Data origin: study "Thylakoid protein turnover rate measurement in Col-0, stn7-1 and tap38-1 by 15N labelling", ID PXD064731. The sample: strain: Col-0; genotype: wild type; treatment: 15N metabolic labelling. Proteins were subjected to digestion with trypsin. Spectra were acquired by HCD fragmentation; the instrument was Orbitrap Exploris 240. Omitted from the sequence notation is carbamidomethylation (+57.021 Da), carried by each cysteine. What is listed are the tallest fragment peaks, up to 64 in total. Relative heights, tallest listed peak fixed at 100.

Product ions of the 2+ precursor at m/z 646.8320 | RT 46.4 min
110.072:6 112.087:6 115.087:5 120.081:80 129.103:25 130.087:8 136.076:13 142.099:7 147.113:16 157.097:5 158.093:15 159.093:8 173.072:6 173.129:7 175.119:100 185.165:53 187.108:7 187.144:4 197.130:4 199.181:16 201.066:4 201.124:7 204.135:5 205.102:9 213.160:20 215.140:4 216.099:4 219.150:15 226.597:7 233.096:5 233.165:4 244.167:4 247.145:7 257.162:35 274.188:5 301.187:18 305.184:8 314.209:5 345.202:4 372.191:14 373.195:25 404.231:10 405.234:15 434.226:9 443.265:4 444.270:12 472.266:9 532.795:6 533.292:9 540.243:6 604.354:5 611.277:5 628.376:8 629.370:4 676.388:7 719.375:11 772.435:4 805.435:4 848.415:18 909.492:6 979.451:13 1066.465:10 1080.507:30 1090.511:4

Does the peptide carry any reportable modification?
No, none to report.

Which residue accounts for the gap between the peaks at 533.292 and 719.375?
Gap 186.083: tryptophan (W), residue mass 186.079.

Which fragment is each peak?
m/z 185.165: a_2
m/z 1080.507: y_9
m/z 129.103: y_1-H2O
m/z 213.160: b_2
m/z 848.415: y_7
m/z 147.113: y_1
m/z 979.451: y_8
m/z 719.375: y_6
m/z 533.292: y_5
m/z 434.226: y_4
m/z 305.184: y_3
m/z 159.093: immonium W
m/z 130.087: y_1-NH3
m/z 314.209: b_3

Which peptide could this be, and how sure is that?
- VLTMEWVEGTK (99%)